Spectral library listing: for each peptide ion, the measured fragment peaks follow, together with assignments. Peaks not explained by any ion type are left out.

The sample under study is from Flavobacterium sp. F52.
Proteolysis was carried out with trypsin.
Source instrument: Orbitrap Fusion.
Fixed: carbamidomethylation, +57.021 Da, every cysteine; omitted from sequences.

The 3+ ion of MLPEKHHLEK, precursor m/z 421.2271
258.1480 = 17 [y(2)-H2O]
339.8526 = 38 [y(8)+++]
340.1864 = 52 [internal-LPE]
355.1957 = 70 [internal-PEK]
387.7161 = 18 [y(6)-NH3++]
389.2363 = 20 [y(3)]
396.2349 = 34 [y(6)++]
403.2149 = 31 [internal-KHH]
451.7469 = 45 [y(7)-H2O++]
460.7495 = 138 [y(7)++]
492.2527 = 65 [internal-PEKH]
500.2685 = 30 [y(8)-H2O++]
500.7660 = 74 [y(8)-NH3++]
508.2896 = 30 [y(4)-H2O]
509.2749 = 999 [y(8)++]
516.3058 = 30 [internal-KHHL]
526.2948 = 194 [y(4)]
565.8199 = 81 [y(9)++]
629.3150 = 37 [internal-PEKHH]
631.3360 = 21 [prec++]
645.3444 = 34 [y(5)-H2O]
663.3562 = 234 [y(5)]
742.3990 = 26 [internal-PEKHHL]
773.4431 = 31 [y(6)-H2O]
791.4489 = 153 [y(6)]
920.4882 = 51 [y(7)]
How sure: secure

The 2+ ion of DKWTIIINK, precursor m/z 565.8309
226.1200 = 116 [b(2)-H2O]
244.1306 = 213 [b(2)]
261.1555 = 113 [y(2)]
328.2242 = 74 [internal-TII]
357.2090 = 54 [y(3)-NH3]
374.2380 = 240 [y(3)]
402.2076 = 73 [a(3)]
412.2007 = 68 [b(3)-H2O]
413.1761 = 45 [b(3)-NH3]
430.2056 = 222 [b(3)]
441.3079 = 87 [internal-TIII]
487.3221 = 320 [y(4)]
503.2624 = 79 [a(4)]
508.3161 = 171 [y(8)++]
514.3028 = 110 [internal-WTII]
531.2554 = 104 [b(4)]
556.8277 = 122 [prec-H2O++]
557.3245 = 265 [prec-NH3++]
600.4061 = 265 [y(5)]
626.3309 = 68 [b(5)-H2O]
644.3414 = 100 [b(5)]
701.4517 = 864 [y(6)]
729.4240 = 70 [a(6)]
739.4120 = 55 [b(6)-H2O]
757.4257 = 120 [b(6)]
870.5042 = 73 [b(7)]
887.5320 = 999 [y(7)]
How sure: secure

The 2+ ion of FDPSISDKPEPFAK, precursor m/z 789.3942
263.1042 = 21 [b(2)]
385.2094 = 13 [internal-PSIS]
429.1756 = 35 [b(4)-H2O]
447.1901 = 13 [b(4)]
462.2699 = 88 [y(4)]
500.2328 = 18 [internal-PSISD]
532.2757 = 16 [a(5)]
542.2596 = 49 [b(5)-H2O]
560.2706 = 48 [b(5)]
566.3055 = 25 [y(10)++]
609.8236 = 28 [y(11)++]
628.3280 = 26 [internal-PSISDK]
647.3030 = 28 [b(6)]
649.3408 = 60 [y(12)-H2O++]
658.3466 = 999 [y(12)++]
688.3638 = 119 [y(6)]
707.3416 = 12 [b(13)-H2O++]
715.8635 = 72 [y(13)++]
716.3618 = 75 [y(13)++ isotope]
762.3325 = 17 [b(7)]
780.3859 = 73 [prec-H2O++]
816.4594 = 63 [y(7)]
890.4159 = 20 [b(8)]
931.4883 = 65 [y(8)]
1018.5178 = 168 [y(9)]
1116.5215 = 19 [b(10)]
1131.6010 = 22 [y(10)]
1218.6357 = 17 [y(11)]
1315.6847 = 17 [y(12)]
How sure: secure

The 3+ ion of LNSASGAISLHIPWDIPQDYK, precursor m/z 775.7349
315.1658 = 257 [b(3)]
425.2021 = 61 [y(3)]
455.2227 = 59 [b(5)-H2O]
473.2357 = 164 [b(5)]
517.2724 = 68 [b(11)-H2O++]
526.2766 = 220 [b(11)++]
573.8125 = 76 [b(12)-H2O++]
581.2767 = 141 [y(9)++]
582.8204 = 227 [b(12)++]
583.2892 = 117 [b(7)-H2O]
583.3205 = 312 [b(12)++ isotope]
584.2685 = 77 [b(7)-NH3]
637.8204 = 70 [y(10)++]
650.3125 = 195 [y(5)]
715.3773 = 56 [b(14)-H2O++]
763.3955 = 101 [y(6)]
769.7221 = 482 [prec-H2O+++]
806.4109 = 140 [y(13)++]
926.9822 = 447 [y(16)++]
970.4948 = 446 [y(17)++]
970.9987 = 636 [y(17)++ isotope]
1006.0143 = 473 [y(18)++]
1049.5293 = 680 [y(19)++]
1050.0311 = 999 [y(19)++ isotope]
1106.5465 = 105 [y(20)++]
1161.5581 = 87 [y(9)]
1162.5513 = 91 [y(9) isotope]
How sure: secure